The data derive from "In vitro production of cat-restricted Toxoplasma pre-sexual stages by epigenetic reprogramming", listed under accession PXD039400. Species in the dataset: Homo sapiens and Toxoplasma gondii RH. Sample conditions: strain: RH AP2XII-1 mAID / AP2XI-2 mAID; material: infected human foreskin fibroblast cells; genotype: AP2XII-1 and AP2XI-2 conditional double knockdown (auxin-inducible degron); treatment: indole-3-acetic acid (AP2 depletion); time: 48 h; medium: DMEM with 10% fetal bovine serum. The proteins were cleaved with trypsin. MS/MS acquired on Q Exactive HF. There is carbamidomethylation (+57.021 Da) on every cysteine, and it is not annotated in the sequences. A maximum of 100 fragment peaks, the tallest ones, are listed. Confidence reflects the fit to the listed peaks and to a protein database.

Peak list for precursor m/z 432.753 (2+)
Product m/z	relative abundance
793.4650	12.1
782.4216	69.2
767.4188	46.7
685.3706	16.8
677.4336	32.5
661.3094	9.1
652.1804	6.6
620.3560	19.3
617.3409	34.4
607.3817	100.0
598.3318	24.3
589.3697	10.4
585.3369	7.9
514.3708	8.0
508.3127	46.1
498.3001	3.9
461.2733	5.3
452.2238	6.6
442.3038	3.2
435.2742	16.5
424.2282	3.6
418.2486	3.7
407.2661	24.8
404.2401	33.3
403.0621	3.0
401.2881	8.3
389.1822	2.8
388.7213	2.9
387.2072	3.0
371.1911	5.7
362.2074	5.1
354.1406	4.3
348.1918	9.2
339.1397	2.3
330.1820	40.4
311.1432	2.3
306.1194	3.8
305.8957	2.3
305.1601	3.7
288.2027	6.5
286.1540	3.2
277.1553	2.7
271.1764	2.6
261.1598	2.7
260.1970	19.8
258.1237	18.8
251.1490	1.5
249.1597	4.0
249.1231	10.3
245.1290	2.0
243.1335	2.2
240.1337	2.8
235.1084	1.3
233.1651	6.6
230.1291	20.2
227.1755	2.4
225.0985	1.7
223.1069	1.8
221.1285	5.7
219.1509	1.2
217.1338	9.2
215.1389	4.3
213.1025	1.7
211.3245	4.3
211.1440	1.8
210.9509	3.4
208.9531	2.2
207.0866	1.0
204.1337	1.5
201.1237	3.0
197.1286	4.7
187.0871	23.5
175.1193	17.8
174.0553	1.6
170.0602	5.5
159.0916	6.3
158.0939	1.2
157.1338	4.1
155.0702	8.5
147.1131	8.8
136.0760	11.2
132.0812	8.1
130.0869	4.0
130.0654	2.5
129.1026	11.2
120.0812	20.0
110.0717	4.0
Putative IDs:
1. AWVTFLK 99%
Calculated mass: 863.4905 Da
Bonds covered: 6 of 6
Organism: Toxoplasma gondii
Stretches of unproven order: none
Annotation:
* 147.11 = y1
* 260.20 = y2
* 407.27 = y3
* 508.31 = y4
* 607.38 = y5
* 793.47 = y6
* 258.12 = b2
* 129.10 = y1-H2O
* 130.09 = y1-NH3
* 589.37 = y5-H2O
* 388.72 = y6-NH3^2+
* 230.13 = a2
* 330.18 = internal VTF-H2O
* 348.19 = internal VTF
* 362.21 = internal TFL
* 461.27 = internal VTFL
* 120.08 = imm F
* 159.09 = imm W